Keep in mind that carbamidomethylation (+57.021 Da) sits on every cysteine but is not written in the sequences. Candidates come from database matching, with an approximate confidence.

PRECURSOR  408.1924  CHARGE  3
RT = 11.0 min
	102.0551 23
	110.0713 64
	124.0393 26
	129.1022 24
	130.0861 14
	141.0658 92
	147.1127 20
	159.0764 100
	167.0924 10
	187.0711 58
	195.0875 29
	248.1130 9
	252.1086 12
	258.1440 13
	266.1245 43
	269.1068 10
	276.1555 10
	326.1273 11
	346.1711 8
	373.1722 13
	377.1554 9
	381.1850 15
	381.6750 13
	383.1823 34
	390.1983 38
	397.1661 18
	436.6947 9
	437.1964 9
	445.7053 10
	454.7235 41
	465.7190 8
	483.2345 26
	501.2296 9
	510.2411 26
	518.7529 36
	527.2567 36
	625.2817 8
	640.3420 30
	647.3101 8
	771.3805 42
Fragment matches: Imm-E = 102.0551 | Imm-H = 110.0713 | y1-18 = 129.1022 | y1-17 = 130.0861 | y1 = 147.1127 | a2 = 159.0764 | int. GH-28 = 167.0924 | b2 = 187.0711 | int. GH = 195.0875 | int. HN = 252.1086 | y2-18 = 258.1440 | int. AGH = 266.1245 | int. HM = 269.1068 | y2 = 276.1555 | int. GHM = 326.1273 | y9(3+) = 346.1711 | y3-17 = 373.1722 | y3 = 390.1983 | int. AGHM = 397.1661 | y7(2+) = 454.7235 | y8(2+) = 483.2345 | y9-17(2+) = 510.2411 | y9(2+) = 518.7529 | y4 = 527.2567 | y5 = 640.3420 | y6 = 771.3805
Match: GEAGHMLHNEK
How sure: 99%
Modifications: none
Chemical formula: C50H79N17O17S
Precursor mass error: -0.6 ppm
Backbone bonds with an ion: 9 of 10
Order taken from the database: G1-E2

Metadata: Sample conditions: run type: standard. Fragmentation mode: HCD. Origin: chemical peptide synthesis.